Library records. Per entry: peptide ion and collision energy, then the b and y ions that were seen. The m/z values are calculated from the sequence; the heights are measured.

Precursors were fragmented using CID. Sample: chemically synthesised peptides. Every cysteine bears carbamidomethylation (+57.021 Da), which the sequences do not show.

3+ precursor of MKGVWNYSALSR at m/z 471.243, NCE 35
159.086 (46) <b3 2+>
175.119 (46) <y1>
188.121 (10) <y3 2+>
223.640 (36) <y4 2+>
260.143 (47) <b2>
262.151 (156) <y2>
267.156 (68) <y5 2+>
301.660 (12) <b5 2+>
317.164 (6) <b3>
348.687 (143) <y6 2+>
358.681 (74) <b6 2+>
375.235 (442) <y3>
405.709 (90) <y7 2+>
416.233 (102) <b4>
440.213 (690) <b7 2+>
446.272 (696) <y4>
483.729 (149) <b8 2+>
498.749 (214) <y8 2+>
519.247 (160) <b9 2+>
533.304 (999) <y5>
548.283 (3) <y9 2+>
575.789 (93) <b10 2+>
576.793 (69) <y10 2+>
602.312 (100) <b5>
619.305 (28) <b11 2+>
640.841 (164) <y11 2+>
696.367 (161) <y6>
716.355 (110) <b6>
810.410 (23) <y7>
879.418 (75) <b7>
966.450 (19) <b8>
996.490 (2) <y8>
1037.487 (7) <b9>

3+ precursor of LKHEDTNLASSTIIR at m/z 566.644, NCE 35
175.119 (16) <y1>
190.126 (1) <b3 2+>
201.147 (5) <y3 2+>
242.186 (31) <b2>
251.671 (3) <y4 2+>
288.203 (48) <y2>
295.187 (5) <y5 2+>
312.161 (5) <b5 2+>
338.703 (12) <y6 2+>
362.685 (5) <b6 2+>
374.222 (6) <y7 2+>
379.245 (14) <b3>
401.287 (118) <y3>
419.706 (53) <b7 2+>
476.248 (445) <b8 2+>
487.785 (5) <y9 2+>
502.335 (238) <y4>
508.288 (25) <b4>
511.767 (755) <b9 2+>
538.309 (53) <y10 2+>
555.283 (472) <b10 2+>
589.367 (281) <y5>
595.822 (4) <y11 2+>
598.799 (86) <b11 2+>
623.315 (46) <b5>
649.323 (73) <b12 2+>
660.344 (6) <y12 2+>
676.399 (999) <y6>
705.865 (70) <b13 2+>
724.362 (31) <b6>
728.873 (65) <y13 2+>
747.436 (488) <y7>
762.407 (67) <b14 2+>
838.405 (46) <b7>
860.520 (38) <y8>
951.489 (55) <b8>
974.563 (3) <y9>
1022.527 (30) <b9>
1075.611 (1) <y10>
1109.559 (4) <b10>
1190.638 (1) <y11>
1196.591 (1) <b11>
1297.638 (1) <b12>
1319.680 (1) <y12>
1410.722 (1) <b13>

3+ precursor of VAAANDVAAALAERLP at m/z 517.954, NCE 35
171.113 (8) <b2>
193.132 (1) <y3 2+>
229.155 (23) <y2>
242.150 (7) <b3>
293.171 (13) <y5 2+>
313.187 (8) <b4>
349.713 (26) <y6 2+>
385.232 (80) <y7 2+>
385.256 (80) <y3>
420.751 (12) <y8 2+>
456.269 (9) <y9 2+>
505.803 (26) <y10 2+>
514.298 (12) <y4>
542.257 (8) <b6>
563.317 (4) <y11 2+>
585.336 (214) <y5>
620.338 (9) <y12 2+>
641.325 (9) <b7>
655.857 (12) <y13 2+>
662.354 (391) <b14 2+>
691.375 (27) <y14 2+>
698.420 (50) <y6>
712.362 (19) <b8>
718.896 (999) <b15 2+>
726.894 (7) <y15 2+>
769.457 (10) <y7>
783.400 (32) <b9>
840.494 (2) <y8>
854.437 (159) <b10>
911.531 (2) <y9>
967.521 (19) <b11>
1010.599 (1) <y10>
1038.558 (2) <b12>
1323.702 (1) <b14>

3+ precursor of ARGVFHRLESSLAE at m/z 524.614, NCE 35
148.060 (13) <y1>
219.098 (89) <y2>
228.146 (3) <b2>
266.156 (1) <b5 2+>
285.167 (1) <b3>
332.182 (6) <y3>
334.685 (4) <b6 2+>
384.235 (2) <b4>
412.736 (10) <b7 2+>
419.214 (5) <y4>
506.246 (29) <y5>
531.304 (3) <b5>
533.799 (37) <b9 2+>
577.315 (23) <b10 2+>
594.804 (3) <y10 2+>
620.831 (140) <b11 2+>
635.288 (3) <y6>
644.338 (2) <y11 2+>
668.363 (28) <b6>
672.849 (18) <y12 2+>
677.373 (618) <b12 2+>
712.891 (999) <b13 2+>
748.372 (4) <y7>
824.464 (1) <b7>
904.473 (3) <y8>
937.548 (1) <b8>
1066.590 (1) <b9>